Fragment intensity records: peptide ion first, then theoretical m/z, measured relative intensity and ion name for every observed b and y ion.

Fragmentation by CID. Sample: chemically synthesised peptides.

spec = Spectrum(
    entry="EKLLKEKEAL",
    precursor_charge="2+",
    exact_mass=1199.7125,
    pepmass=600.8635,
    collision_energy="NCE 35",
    ions=[(203.139, 10, "y2"), (258.145, 16, "b2"), (332.182, 4, "y3"), (359.211, 1, "y6 2+"), (371.229, 41, "b3"), (435.276, 5, "b7 2+"), (460.277, 14, "y4"), (472.295, 9, "y8 2+"), (484.313, 28, "b4"), (499.798, 18, "b8 2+"), (535.316, 100, "b9 2+"), (536.342, 78, "y9 2+"), (589.319, 33, "y5"), (612.408, 9, "b5"), (717.414, 53, "y6"), (741.451, 13, "b6"), (830.498, 59, "y7"), (869.545, 28, "b7"), (943.582, 76, "y8"), (998.588, 8, "b8"), (1069.625, 1, "b9")]
)

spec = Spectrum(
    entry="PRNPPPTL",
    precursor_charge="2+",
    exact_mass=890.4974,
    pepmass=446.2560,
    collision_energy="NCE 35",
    ions=[(132.102, 8, "y1"), (233.150, 8, "y2"), (254.161, 13, "b2"), (281.658, 15, "b5 2+"), (330.202, 49, "y3"), (368.204, 35, "b3"), (380.709, 100, "b7 2+"), (397.730, 2, "y7 2+"), (427.255, 37, "y4"), (465.257, 15, "b4"), (524.308, 30, "y5"), (562.310, 11, "b5"), (638.351, 7, "y6"), (659.362, 1, "b6"), (760.410, 20, "b7"), (794.452, 1, "y7")]
)

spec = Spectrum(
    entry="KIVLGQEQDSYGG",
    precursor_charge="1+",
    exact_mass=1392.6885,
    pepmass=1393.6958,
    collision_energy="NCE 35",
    ions=[(454.339, 2, "b4"), (511.360, 2, "b5"), (626.242, 2, "y6"), (639.419, 9, "b6"), (755.284, 2, "y7"), (768.461, 18, "b7"), (883.343, 4, "y8"), (896.520, 16, "b8"), (940.364, 6, "y9"), (1011.547, 75, "b9"), (1053.448, 14, "y10"), (1098.579, 24, "b10"), (1152.517, 8, "y11"), (1261.642, 100, "b11"), (1265.601, 4, "y12"), (1318.664, 27, "b12")]
)

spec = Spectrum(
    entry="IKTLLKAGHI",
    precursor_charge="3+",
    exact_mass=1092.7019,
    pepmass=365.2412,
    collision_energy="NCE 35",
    ions=[(132.102, 8, "y1"), (199.113, 3, "y4 2+"), (242.186, 12, "b2"), (263.161, 5, "y5 2+"), (269.161, 3, "y2"), (285.205, 3, "b5 2+"), (319.703, 7, "y6 2+"), (326.182, 5, "y3"), (343.234, 5, "b3"), (349.252, 13, "b6 2+"), (376.245, 3, "y7 2+"), (384.771, 2, "b7 2+"), (397.219, 22, "y4"), (426.769, 100, "y8 2+"), (456.318, 6, "b4"), (481.811, 50, "b9 2+"), (490.816, 78, "y9 2+"), (525.314, 10, "y5"), (569.402, 6, "b5"), (638.398, 11, "y6"), (751.482, 2, "y7"), (852.530, 2, "y8")]
)